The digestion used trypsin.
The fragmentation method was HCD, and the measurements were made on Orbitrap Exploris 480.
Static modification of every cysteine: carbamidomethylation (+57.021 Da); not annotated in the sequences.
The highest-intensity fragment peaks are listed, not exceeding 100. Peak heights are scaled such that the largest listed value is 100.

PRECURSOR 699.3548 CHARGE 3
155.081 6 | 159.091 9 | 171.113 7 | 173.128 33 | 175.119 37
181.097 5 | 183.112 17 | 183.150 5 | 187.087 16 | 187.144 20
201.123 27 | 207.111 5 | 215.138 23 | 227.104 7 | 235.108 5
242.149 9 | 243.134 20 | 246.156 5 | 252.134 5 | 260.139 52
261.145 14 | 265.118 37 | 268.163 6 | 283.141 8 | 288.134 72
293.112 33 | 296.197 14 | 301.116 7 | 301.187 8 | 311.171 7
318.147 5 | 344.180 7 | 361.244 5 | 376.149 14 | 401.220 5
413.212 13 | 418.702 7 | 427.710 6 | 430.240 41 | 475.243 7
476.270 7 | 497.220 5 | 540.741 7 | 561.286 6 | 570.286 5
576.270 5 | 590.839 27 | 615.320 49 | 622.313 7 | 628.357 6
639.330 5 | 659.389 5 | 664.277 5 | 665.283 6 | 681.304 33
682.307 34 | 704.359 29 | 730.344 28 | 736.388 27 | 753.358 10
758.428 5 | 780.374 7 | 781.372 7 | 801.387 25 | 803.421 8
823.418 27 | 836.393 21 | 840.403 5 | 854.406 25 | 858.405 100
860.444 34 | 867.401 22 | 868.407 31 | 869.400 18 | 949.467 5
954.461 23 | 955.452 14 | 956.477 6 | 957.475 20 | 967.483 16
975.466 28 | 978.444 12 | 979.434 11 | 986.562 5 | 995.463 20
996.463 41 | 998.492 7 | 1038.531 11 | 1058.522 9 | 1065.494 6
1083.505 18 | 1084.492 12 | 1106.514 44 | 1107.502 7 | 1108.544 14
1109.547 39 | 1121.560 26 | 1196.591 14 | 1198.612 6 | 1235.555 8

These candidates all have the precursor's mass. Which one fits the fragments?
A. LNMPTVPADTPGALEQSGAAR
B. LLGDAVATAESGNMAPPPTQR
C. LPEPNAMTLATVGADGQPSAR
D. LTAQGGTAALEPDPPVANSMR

The answer is C, LPEPNAMTLATVGADGQPSAR.

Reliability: very high
Assignments: 175.12 y1, 183.15 a2, 207.11 y4-NH3++, 246.16 y2, 283.14 int PNA, 301.12 int DGQ, 413.21 y4-NH3, 430.24 y4, 615.32 y6, 622.31 b6, 730.34 y7, 753.36 b7, 801.39 y8, 836.39 b8-H2O, 840.40 y9-H2O, 854.41 b8, 858.41 y9, 957.48 y10, 967.48 b9, 1038.53 b10, 1058.52 y11, 1121.56 b11-H2O